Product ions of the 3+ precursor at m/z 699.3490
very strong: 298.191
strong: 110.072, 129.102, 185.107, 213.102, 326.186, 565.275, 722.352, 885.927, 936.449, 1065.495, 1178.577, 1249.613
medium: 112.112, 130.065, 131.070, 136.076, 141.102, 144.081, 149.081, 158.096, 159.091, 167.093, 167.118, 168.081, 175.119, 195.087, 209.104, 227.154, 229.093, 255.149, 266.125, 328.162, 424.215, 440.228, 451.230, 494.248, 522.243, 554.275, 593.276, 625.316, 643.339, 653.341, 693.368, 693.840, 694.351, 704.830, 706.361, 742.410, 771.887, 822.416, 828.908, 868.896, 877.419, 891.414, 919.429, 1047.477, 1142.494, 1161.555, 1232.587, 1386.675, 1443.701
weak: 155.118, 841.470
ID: (+26.02)-LWNNVGHALENEKNFER
Match probability: 85%
Error: +0.8 ppm
Intensity explained: 69%
From protein: Protein O-mannosyl-transferase TMTC3 (TMTC3, Q6ZXV5)
Location: 448-464
Organism: Homo sapiens
Residues whose order the peaks leave open: L1-W2, F15-E16
Labelled peaks: 110.072 (imm(H)) | 112.112 (a1) | 159.091 (imm(W)) | 167.093 (internal-GH-CO) | 175.119 (y1) | 195.087 (internal-GH) | 209.104 (internal-HA) | 229.093 (internal-NN) | 266.125 (internal-GHA) | 298.191 (a2) | 326.186 (b2) | 328.162 (internal-NNV) | 424.215 (b7++) | 440.228 (b3) | 451.230 (y3) | 554.275 (b4) | 565.275 (y4) | 625.316 (y10++) | 653.341 (b5) | 693.368 (y5) | 693.840 (y11++) | 722.352 (y12++) | 771.887 (y13++) | 822.416 (y6) | 828.908 (y14++) | 877.419 (y15-NH3++) | 885.927 (y15++) | 919.429 (y7-NH3) | 936.449 (y7) | 1047.477 (y8-H2O) | 1065.495 (y8) | 1161.555 (y9-NH3) | 1178.577 (y9) | 1232.587 (y10-NH3) | 1249.613 (y10) | 1386.675 (y11) | 1443.701 (y12)

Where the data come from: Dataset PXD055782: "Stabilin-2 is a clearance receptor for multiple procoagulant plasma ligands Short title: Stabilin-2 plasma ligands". Sample from Homo sapiens. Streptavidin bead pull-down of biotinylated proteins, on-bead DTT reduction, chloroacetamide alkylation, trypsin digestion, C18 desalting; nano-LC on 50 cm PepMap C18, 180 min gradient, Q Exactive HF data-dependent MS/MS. Sample details: material: cultured cells incubated with human plasma; treatment: human plasma and biotin (TurboID proximity labeling); extract: streptavidin pull-down of biotinylated proteins. Peptides were produced with trypsin as the protease. Peptide fragmentation: HCD.